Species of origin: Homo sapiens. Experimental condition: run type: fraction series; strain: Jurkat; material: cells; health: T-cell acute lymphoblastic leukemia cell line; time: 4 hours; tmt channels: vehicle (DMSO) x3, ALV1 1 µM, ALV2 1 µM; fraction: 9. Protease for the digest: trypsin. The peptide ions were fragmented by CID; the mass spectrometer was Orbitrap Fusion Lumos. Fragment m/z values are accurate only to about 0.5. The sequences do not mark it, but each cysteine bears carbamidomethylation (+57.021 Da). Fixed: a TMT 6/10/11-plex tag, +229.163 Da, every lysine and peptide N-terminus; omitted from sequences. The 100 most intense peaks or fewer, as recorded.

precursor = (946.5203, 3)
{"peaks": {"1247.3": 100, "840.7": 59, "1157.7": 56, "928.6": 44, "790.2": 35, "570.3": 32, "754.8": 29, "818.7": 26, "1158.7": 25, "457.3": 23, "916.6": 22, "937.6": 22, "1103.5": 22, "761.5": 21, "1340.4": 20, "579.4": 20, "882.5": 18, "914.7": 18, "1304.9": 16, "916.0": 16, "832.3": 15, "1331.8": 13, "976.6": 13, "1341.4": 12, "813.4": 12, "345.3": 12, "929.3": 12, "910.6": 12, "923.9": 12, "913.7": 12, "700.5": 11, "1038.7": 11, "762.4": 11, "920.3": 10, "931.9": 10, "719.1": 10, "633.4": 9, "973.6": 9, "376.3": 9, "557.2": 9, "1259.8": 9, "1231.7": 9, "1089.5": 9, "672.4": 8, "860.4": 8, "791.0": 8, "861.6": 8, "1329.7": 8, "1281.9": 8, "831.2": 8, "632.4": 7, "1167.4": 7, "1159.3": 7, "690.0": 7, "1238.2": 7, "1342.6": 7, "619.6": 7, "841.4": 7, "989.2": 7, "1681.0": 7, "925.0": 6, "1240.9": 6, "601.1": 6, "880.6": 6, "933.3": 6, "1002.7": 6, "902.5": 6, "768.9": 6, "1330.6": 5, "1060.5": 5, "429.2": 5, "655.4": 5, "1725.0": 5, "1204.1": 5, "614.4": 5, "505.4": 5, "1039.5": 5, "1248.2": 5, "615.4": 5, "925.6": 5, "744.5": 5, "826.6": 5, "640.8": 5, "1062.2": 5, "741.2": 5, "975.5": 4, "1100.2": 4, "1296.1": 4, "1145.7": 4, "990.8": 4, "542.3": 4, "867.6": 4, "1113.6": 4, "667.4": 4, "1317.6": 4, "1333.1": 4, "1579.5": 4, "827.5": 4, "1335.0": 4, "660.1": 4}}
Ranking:
* N[Deamidated]SVERPAEPVAGAATPSLVEQQK (confidence 98%)
Elemental formula: C117[13C]8H207N31[15N]2O41 | Explained intensity: 46% | Backbone bonds with an ion: 14 of 22 | Protein: Death-inducer obliterator 1 (DIDO1, Q9BTC0) | Location: 1455-1477 | Taxon: Homo sapiens | Order not shown by the fragments: S2-E4, R5-P6, A7-E8, P9-V10, A11-A13
Matched peaks:
1247.3,y_22++
840.7,b_15++
1157.7,y_8
790.2,b_14++
754.8,b_13++
1158.7,y_8 M+1
457.3,b_6++
1103.5,b_20++
761.5,y_4
579.4,y_8++
345.3,b_1
923.9,b_17-H2O++
913.7,b_6
762.4,y_4 M+1
973.6,y_6
376.3,y_1
557.2,b_8++
1231.7,b_22++
1089.5,y_19++
860.4,y_5
1329.7,y_10
632.4,y_3
1681.0,b_15
1330.6,y_10 M+1
1060.5,y_7
655.4,b_10++
1725.0,y_15
614.4,y_3-H2O
744.5,y_4-NH3
1113.6,b_8